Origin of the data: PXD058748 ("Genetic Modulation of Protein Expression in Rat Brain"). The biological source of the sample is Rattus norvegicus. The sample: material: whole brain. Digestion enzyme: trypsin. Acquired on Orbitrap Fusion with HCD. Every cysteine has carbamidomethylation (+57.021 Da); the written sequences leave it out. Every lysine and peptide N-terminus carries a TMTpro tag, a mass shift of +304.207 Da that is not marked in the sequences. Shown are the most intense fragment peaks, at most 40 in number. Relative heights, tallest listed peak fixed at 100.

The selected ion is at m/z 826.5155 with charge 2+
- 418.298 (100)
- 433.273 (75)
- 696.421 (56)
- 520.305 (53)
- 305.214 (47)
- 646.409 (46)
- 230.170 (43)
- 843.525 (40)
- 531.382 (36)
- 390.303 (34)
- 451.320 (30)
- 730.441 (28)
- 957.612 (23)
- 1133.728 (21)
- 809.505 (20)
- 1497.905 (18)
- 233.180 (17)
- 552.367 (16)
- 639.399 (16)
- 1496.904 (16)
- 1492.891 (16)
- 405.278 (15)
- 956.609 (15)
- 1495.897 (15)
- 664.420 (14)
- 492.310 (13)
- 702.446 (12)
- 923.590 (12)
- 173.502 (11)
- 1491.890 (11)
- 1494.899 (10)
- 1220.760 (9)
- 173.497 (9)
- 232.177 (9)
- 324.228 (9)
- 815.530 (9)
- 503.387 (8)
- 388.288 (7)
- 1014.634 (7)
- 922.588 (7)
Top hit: QSPLLIGSTK (prob. 0.99)
Precursor mass error: -0.1 ppm
Intensity explained: 48%
Bonds covered: 8 of 9
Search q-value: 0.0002
Organism: Rattus norvegicus
Order not fixed by the main ion series: P3-L4
Ion assignments:
b1	433.27
y4	696.42
b2	520.31
cleaved tag	305.21
b5	843.53
y1	451.32
b4	730.44
y5	809.51
y2	552.37
y3	639.40
a1	405.28
b6	956.61
a2	492.31
a4	702.45
internal PLL	324.23
a5	815.53
y6	922.59